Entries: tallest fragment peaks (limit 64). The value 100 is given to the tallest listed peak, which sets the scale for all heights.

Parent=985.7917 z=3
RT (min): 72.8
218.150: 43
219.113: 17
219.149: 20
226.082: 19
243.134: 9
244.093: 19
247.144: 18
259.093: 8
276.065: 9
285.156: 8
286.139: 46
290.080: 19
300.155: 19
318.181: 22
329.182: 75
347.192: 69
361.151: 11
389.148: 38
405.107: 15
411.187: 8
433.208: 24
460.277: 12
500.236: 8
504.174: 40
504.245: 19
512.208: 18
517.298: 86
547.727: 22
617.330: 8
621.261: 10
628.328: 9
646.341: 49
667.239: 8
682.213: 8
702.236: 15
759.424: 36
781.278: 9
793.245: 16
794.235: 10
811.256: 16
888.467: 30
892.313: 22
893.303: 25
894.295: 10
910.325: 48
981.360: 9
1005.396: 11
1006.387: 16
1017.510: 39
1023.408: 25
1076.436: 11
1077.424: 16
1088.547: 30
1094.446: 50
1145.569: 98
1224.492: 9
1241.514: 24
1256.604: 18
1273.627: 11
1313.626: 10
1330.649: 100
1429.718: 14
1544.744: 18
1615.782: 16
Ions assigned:
218.150  y(2) +AK
347.192  y(3) +E
460.277  y(4) +I
517.298  y(5) +G
646.341  y(6) +E
759.424  y(7) +L
888.467  y(8) +E
1017.510  y(9) +E
1088.547  y(10) +A
1145.569  y(11) +G
1273.627  y(12) +Q
1330.649  y(13) +G
1429.718  y(14) +V
1544.744  y(15) +D
1615.782  y(16) +A
244.093  b(2) +EN
682.213  b(5) +YDC(cam)
811.256  b(6) +E
910.325  b(7) +V
1023.408  b(8) +I
1094.446  b(9) +A
1241.514  b(10) +F
329.182  y(3)-H2O
628.328  y(6)-H2O
1256.604  y(12)-NH3
1313.626  y(13)-NH3
226.082  b(2)-H2O
389.148  b(3)-H2O
504.174  b(4)-H2O
793.245  b(6)-H2O
794.235  b(6)-NH3
892.313  b(7)-H2O
893.303  b(7)-NH3
1005.396  b(8)-H2O
1006.387  b(8)-NH3
1076.436  b(9)-H2O
1077.424  b(9)-NH3
1224.492  b(10)-NH3
219.113  int. AF
219.149  int. FV-CO
243.134  int. EL
247.144  int. FV
259.093  int. EE
276.065  int. DC(cam)
285.156  int. VGQ
286.139  int. VAD
290.080  int. C(cam)E
300.155  int. LEG
318.181  int. AFV
405.107  int. DC(cam)E
433.208  int. FVAD
Ranked matches:
1) ENYDC(cam)EVIAFVADVGQGAEELEGIEAK	99%
Mods: carbamidomethylation on C5 | Monoisotopic mass: 2954.3491 Da | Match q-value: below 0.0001 | From protein: Argininosuccinate synthase (argG, B6EMN8) | Precursor neutral mass: 2954.353 Da | Order taken from the database: E1-N2, Y3-C5, A26-K27

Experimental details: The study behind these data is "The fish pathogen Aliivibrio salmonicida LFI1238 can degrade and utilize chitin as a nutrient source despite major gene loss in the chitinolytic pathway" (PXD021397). The sample was prepared from Aliivibrio salmonicida LFI1238. Experimental condition: strain: LFI1238; medium: minimal medium with 1% beta-chitin as sole carbon source; time: mid-exponential phase. Protease: trypsin. Precursors were fragmented using HCD; instrument: Q Exactive.